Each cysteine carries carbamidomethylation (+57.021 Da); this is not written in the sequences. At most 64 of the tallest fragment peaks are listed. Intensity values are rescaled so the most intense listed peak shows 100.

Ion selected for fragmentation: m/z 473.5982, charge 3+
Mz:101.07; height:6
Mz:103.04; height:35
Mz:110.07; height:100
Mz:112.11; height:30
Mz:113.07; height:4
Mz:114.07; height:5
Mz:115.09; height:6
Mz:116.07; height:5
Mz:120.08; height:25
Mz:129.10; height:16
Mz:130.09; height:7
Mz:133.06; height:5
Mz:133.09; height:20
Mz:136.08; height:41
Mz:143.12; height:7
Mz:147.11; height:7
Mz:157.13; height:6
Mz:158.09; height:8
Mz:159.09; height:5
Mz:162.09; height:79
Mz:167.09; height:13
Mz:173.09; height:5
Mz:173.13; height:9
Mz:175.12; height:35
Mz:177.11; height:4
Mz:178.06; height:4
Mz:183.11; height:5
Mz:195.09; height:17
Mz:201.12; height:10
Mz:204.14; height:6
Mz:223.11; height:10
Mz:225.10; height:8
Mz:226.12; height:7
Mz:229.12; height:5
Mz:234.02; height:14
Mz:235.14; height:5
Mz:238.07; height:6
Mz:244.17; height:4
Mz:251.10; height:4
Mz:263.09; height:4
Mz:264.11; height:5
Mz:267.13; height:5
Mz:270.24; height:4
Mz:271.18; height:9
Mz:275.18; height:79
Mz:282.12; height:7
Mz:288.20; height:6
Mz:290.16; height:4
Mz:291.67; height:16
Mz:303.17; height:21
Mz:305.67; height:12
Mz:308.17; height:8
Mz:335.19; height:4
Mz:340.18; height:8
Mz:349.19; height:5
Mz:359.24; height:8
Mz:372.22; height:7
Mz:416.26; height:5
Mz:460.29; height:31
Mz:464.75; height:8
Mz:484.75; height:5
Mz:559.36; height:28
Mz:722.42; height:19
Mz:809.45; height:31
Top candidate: [+26.0157]-LYLGHSYVTAIR
Confidence: good
Also possible: none in contention
Modifications: an acetaldehyde adduct on the N-terminus; Precursor error: +0.7 ppm; Explained intensity: 63%; Bonds covered: 9 of 11; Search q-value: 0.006; Neutral mass: 1417.773 Da
Labelled peaks:
Mz:101.07; height:6; annotation:?
Mz:103.04; height:35; annotation:?
Mz:110.07; height:100; annotation:imm. H
Mz:112.11; height:30; annotation:a1
Mz:113.07; height:4; annotation:?
Mz:114.07; height:5; annotation:?
Mz:115.09; height:6; annotation:?
Mz:116.07; height:5; annotation:?
Mz:120.08; height:25; annotation:?
Mz:129.10; height:16; annotation:?
Mz:130.09; height:7; annotation:?
Mz:133.06; height:5; annotation:?
Mz:133.09; height:20; annotation:?
Mz:136.08; height:41; annotation:imm. Y
Mz:143.12; height:7; annotation:?
Mz:147.11; height:7; annotation:?
Mz:157.13; height:6; annotation:?
Mz:158.09; height:8; annotation:y1-17
Mz:159.09; height:5; annotation:?
Mz:162.09; height:79; annotation:?
Mz:167.09; height:13; annotation:internal GH-28
Mz:173.09; height:5; annotation:internal TA
Mz:173.13; height:9; annotation:internal VT-28
Mz:175.12; height:35; annotation:y1
Mz:177.11; height:4; annotation:?
Mz:178.06; height:4; annotation:?
Mz:183.11; height:5; annotation:internal VT-18
Mz:195.09; height:17; annotation:internal GH
Mz:201.12; height:10; annotation:internal VT
Mz:204.14; height:6; annotation:?
Mz:223.11; height:10; annotation:internal SY-28
Mz:225.10; height:8; annotation:internal HS
Mz:226.12; height:7; annotation:?
Mz:229.12; height:5; annotation:?
Mz:234.02; height:14; annotation:?
Mz:235.14; height:5; annotation:?
Mz:238.07; height:6; annotation:?
Mz:244.17; height:4; annotation:?
Mz:251.10; height:4; annotation:internal SY
Mz:263.09; height:4; annotation:?
Mz:264.11; height:5; annotation:internal GHS-18
Mz:267.13; height:5; annotation:?
Mz:270.24; height:4; annotation:?
Mz:271.18; height:9; annotation:y2-17
Mz:275.18; height:79; annotation:a2
Mz:282.12; height:7; annotation:internal GHS
Mz:288.20; height:6; annotation:y2
Mz:290.16; height:4; annotation:?
Mz:291.67; height:16; annotation:?
Mz:303.17; height:21; annotation:b2
Mz:305.67; height:12; annotation:b5^2+
Mz:308.17; height:8; annotation:internal LGH
Mz:335.19; height:4; annotation:?
Mz:340.18; height:8; annotation:b6-18^2+
Mz:349.19; height:5; annotation:b6^2+
Mz:359.24; height:8; annotation:y3
Mz:372.22; height:7; annotation:?
Mz:416.26; height:5; annotation:b3
Mz:460.29; height:31; annotation:y4
Mz:464.75; height:8; annotation:y8-18^2+
Mz:484.75; height:5; annotation:?
Mz:559.36; height:28; annotation:y5
Mz:722.42; height:19; annotation:y6
Mz:809.45; height:31; annotation:y7

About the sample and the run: Species: Rattus norvegicus. Sample details: method: nanoLC-MS/MS, data-dependent acquisition, label-free. Digest: trypsin.